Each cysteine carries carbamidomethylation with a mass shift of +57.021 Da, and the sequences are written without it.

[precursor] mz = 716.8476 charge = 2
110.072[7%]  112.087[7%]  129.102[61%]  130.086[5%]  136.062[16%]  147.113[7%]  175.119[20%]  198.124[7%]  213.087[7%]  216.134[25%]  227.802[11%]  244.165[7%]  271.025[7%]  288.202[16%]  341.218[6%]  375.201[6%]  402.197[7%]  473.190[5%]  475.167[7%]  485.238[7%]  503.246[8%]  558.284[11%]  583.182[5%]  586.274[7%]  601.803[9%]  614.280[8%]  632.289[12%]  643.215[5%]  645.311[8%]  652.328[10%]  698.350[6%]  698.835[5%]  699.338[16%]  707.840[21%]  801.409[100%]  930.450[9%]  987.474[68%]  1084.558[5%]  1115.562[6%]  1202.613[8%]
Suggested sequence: ETSKGEPGTEEIR (firm)
Mods: none | Formula: C58H97N17O25 | Matched intensity: 63% | Bonds covered: 8 of 12 | Organism: Mus musculus
Fragment assignments: y(7)+ 801.409, y(9)+ 987.474, int(SK) 216.134, prec-H2O++ 707.840, y(1)+ 175.119, y(2)+ 288.202, b(6)+ 632.289, y(10)++ 558.284, y(12)++ 652.328, y(8)+ 930.450, y(11)++ 601.803, b(5)+ 503.246, b(6)-H2O+ 614.280, b(2)-H2O+ 213.087, int(SK-H2O) 198.124, b(5)-H2O+ 485.238, int(SKGE) 402.197, imm. R-NH3 112.087, y(10)+ 1115.562

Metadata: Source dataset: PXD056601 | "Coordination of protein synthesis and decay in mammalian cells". Sample: Mus musculus. The digestion used trypsin. For these measurements the instrument was Orbitrap Exploris 480 and fragmentation was done by HCD.